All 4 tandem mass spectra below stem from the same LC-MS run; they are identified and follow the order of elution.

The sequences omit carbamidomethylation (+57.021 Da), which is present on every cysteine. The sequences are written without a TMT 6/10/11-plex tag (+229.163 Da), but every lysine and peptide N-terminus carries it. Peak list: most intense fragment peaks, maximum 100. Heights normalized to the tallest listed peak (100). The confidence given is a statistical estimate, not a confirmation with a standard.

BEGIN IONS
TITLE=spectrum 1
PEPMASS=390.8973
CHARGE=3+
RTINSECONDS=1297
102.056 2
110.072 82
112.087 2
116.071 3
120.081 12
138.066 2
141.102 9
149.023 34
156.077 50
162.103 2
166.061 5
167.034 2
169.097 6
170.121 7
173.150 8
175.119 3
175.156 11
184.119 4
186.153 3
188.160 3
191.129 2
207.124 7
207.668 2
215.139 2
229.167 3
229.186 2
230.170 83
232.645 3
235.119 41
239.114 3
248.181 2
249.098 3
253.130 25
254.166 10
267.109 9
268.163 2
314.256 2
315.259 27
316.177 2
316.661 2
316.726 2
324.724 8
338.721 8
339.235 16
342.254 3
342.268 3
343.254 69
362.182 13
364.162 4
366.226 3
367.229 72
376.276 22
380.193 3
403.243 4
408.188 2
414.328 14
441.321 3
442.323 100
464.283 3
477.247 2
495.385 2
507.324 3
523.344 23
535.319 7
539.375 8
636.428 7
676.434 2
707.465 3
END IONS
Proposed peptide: LVPHELPH [almost certain]
Modifications: only the fixed ones
Theoretical neutral mass: 1169.6760 Da
Neutral mass: 1169.670 Da
Matched peaks: 156.077: y1, 253.130: y2, 316.661: y5²⁺, 343.254: b1, 442.323: b2, 539.375: b3, 676.434: b4, 338.721: b4²⁺, 403.243: b5²⁺, 138.066: y1-H2O, 235.119: y2-H2O, 477.247: y4-H2O, 315.259: a1, 414.328: a2, 239.114: int(HE-CO), 249.098: int(HE-H2O), 267.109: int(HE), 362.182: int(HEL-H2O), 364.162: int(PHE), 380.193: int(HEL), 102.056: E immonium, 110.072: H immonium, 230.170: cleaved tag

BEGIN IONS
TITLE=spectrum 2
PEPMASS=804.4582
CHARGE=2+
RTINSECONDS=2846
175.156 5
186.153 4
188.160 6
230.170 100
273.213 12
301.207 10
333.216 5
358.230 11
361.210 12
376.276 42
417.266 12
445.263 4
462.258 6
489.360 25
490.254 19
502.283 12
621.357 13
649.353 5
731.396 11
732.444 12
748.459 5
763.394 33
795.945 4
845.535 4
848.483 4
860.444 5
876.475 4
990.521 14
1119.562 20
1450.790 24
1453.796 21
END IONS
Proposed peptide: AGSGFNINELK [almost certain]
Modifications: only the fixed ones
Theoretical neutral mass: 1606.9085 Da
From protein: Serotransferrin (tfa, B8JL43)
Residues: 108-118
Species: Danio rerio
Neutral mass: 1606.902 Da
Matched peaks: 376.276: y1, 489.360: y2, 732.444: y4, 845.535: y5, 301.207: b1, 358.230: b2, 445.263: b3, 502.283: b4, 649.353: b5, 763.394: b6, 876.475: b7, 990.521: b8, 1119.562: b9, 273.213: a1, 417.266: a3, 621.357: a5, 848.483: a7, 795.945: parent-NH3²⁺, 230.170: cleaved tag

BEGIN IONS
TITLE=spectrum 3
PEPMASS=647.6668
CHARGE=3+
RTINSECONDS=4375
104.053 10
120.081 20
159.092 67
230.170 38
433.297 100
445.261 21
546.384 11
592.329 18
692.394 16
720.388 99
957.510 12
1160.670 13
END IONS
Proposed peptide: SQFQWMEDNLGK [highly likely]
Modifications: only the fixed ones
Theoretical neutral mass: 1939.9868 Da
From protein: Major histocompatibility complex class I UBA precursor (mhc1uba, Q31365)
Residues: 62-73
Species: Danio rerio
Neutral mass: 1939.979 Da
Matched peaks: 433.297: y2, 546.384: y3, 445.261: b2, 592.329: b3, 720.388: b4, 692.394: a4, 104.053: M immonium, 120.081: F immonium, 159.092: W immonium, 230.170: cleaved tag

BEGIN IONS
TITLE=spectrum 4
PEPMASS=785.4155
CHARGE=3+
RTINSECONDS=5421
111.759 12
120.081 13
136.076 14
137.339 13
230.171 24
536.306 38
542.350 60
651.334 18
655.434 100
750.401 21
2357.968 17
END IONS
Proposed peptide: AIGAIPLMQGEYMVDCK [highly likely]
Modifications: only the fixed ones
Theoretical neutral mass: 2353.2250 Da
From protein: Cathepsin D (ctsd, Q8AWD9)
Residues: 300-316
Species: Danio rerio
Neutral mass: 2353.225 Da
Matched peaks: 536.306: y2, 651.334: y3, 750.401: y4, 542.350: b4, 655.434: b5, 136.076: Y immonium, 230.171: cleaved tag

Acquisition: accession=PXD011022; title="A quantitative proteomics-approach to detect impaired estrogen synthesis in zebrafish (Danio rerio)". The biological material was derived from Danio rerio. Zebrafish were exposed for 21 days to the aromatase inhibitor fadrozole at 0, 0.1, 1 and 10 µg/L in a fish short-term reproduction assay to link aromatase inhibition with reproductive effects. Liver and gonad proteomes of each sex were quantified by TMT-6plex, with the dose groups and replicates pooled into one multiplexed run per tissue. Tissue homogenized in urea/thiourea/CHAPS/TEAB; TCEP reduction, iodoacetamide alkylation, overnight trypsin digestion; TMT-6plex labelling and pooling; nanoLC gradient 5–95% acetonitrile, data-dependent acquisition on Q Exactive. Conditions of this sample: material: testis; time: 21 days exposure. Proteolytic enzyme: trypsin. Run on Q Exactive.